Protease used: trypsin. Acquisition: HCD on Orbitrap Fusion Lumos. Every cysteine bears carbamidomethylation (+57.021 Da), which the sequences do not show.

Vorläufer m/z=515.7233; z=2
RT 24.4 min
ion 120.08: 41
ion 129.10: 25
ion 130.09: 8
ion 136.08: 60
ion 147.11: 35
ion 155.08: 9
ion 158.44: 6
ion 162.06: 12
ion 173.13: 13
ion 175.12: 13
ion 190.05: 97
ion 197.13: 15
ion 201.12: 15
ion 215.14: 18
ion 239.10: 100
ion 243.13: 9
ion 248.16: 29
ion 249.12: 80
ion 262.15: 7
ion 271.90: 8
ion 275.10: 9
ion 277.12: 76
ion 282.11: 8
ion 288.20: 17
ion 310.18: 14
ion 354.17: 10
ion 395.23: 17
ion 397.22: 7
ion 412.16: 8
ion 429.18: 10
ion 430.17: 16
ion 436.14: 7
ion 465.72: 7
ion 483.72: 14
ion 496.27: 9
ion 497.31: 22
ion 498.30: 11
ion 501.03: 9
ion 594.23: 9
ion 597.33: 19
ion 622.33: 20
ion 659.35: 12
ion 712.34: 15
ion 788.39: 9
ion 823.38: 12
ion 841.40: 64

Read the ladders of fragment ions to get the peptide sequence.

The precursor has m/z 515.7233 and charge 2+, which gives a neutral mass of 1029.432 Da.

Beginning at water plus a proton (19.018), read the y ions from the C-terminus:
y1 147.11: +128.09 = K
y2 248.16: +101.05 = T
y3 395.23: +147.07 = F
y4 496.27: +101.04 = T
y5 597.33: +101.06 = T
y6 712.34: +115.01 = D
y7 841.40: +129.06 = E
What remains between the final y ion and the whole peptide (MH+)? 189.04 = M(+15.99) with the terminal +42.01

The match is [Acetyl]-M[Oxidation]EDTTFTK (calculated mass 1029.432 Da).

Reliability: 99%
Ion assignments:
120.08	immonium F
129.10	y1-18
130.09	y1-17
147.11	y1
162.06	a1
190.05	b1
248.16	y2
395.23	y3
483.72	p-64(2+)
496.27	y4
597.33	y5
712.34	y6
823.38	y7-18
841.40	y7